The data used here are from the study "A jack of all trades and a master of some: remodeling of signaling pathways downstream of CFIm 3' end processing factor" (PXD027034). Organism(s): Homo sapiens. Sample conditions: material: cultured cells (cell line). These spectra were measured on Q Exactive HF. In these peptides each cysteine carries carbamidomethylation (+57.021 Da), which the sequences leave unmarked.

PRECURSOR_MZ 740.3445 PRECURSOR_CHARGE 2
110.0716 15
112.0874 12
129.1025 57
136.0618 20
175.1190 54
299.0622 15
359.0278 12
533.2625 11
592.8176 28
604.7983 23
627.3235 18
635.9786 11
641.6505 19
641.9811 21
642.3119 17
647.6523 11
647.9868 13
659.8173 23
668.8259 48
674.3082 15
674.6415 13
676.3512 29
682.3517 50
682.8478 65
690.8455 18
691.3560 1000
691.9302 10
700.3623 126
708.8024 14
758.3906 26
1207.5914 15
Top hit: no confident match
Precursor neutral mass: 1478.674 Da